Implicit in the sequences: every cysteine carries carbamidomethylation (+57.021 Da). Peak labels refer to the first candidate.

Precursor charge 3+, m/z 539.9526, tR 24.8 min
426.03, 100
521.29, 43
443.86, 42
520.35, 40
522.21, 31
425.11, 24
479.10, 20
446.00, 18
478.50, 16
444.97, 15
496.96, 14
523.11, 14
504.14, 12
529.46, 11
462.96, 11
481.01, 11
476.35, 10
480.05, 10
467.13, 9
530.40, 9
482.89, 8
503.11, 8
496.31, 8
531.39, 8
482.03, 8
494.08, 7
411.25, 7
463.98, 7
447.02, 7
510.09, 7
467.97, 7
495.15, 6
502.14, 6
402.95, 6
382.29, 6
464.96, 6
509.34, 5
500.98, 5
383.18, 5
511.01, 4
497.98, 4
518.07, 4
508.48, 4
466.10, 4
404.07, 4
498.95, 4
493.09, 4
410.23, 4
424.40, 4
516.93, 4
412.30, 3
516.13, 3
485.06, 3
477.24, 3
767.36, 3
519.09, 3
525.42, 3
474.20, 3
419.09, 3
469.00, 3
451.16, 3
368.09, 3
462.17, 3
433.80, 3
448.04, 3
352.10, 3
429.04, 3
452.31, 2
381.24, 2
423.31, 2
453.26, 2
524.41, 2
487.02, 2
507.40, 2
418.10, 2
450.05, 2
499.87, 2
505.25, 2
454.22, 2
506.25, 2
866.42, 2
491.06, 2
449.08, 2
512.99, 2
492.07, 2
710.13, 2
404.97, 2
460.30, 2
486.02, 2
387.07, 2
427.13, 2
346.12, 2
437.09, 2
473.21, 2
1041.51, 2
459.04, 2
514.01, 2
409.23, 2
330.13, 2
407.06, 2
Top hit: no reliable match
Observed mass: 1616.836 Da

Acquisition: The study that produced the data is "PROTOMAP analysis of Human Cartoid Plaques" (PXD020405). The sample analysed here came from Homo sapiens. The sample: material: carotid atherosclerotic plaque tissue; clinical group: carotid atherosclerosis; method: SDS-PAGE in-gel tryptic digest, label-free LC-MS/MS; fraction: gel band 4. The proteins had been digested by trypsin. Fragmentation type: CID. The fragment scans are low resolution (about ±0.5 m/z).